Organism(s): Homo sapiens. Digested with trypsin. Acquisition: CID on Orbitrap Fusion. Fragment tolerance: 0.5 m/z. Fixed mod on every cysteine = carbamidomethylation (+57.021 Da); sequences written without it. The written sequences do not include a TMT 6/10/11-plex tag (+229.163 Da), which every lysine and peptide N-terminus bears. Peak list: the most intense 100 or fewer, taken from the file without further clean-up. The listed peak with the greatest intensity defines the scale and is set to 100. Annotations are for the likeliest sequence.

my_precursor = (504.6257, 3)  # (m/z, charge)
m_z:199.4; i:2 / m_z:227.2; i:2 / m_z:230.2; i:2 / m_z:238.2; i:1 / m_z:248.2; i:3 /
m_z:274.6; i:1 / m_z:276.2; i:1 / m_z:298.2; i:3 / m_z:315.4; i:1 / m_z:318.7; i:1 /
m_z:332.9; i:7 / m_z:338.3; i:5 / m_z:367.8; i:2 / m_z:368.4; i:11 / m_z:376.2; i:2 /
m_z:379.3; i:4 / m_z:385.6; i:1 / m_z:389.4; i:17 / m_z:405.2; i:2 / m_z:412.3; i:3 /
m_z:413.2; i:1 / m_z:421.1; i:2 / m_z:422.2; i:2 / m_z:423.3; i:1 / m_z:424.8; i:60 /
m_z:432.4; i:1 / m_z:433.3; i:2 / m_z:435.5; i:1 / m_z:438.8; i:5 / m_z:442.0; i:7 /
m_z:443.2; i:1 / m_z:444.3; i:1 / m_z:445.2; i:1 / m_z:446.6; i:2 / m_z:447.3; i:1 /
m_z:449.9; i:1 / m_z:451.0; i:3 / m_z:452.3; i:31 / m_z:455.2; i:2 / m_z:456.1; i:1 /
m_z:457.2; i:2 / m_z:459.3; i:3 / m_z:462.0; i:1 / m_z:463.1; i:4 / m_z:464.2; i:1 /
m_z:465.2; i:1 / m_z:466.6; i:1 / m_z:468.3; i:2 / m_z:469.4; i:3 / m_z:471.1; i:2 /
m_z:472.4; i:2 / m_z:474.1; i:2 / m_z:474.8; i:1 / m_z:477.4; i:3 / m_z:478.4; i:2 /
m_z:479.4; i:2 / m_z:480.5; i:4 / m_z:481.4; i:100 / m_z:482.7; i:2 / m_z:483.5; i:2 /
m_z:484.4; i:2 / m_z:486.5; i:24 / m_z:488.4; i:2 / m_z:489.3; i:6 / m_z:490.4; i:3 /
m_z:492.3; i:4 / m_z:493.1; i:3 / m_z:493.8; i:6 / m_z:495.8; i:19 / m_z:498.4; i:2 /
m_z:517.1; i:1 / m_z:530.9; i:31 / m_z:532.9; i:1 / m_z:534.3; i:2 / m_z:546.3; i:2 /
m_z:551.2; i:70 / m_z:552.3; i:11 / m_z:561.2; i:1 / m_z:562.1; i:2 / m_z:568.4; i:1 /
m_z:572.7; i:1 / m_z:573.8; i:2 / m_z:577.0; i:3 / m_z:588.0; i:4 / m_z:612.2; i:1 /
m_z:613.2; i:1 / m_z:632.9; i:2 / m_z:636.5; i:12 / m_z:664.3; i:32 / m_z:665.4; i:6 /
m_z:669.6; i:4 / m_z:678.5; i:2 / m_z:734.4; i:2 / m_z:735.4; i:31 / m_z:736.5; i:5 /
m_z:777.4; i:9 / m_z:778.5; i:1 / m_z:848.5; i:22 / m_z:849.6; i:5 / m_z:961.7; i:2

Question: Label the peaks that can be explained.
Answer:
338.3: y2 +YR
452.3: y3 +N
551.2: y4 +V
664.3: y5 +L
777.4: y6 +L
389.4: y6(2+)
438.8: y7(2+) +V
636.5: b4
735.4: b5 +V
368.4: b5(2+)
848.5: b6 +L
424.8: b6(2+)
481.4: b7(2+) +L
530.9: b8(2+) +V
588.0: b9(2+) +N
669.6: b10(2+) +Y
534.3: y4-NH3
552.3: y4 M+1
665.4: y5 M+1
736.5: b5 M+1
778.5: y6 M+1
849.6: b6 M+1

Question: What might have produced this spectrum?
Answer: MGFAVLLVNYR
Certainty: 0.99
Not ruled out: none in contention

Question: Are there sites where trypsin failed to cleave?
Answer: No, none.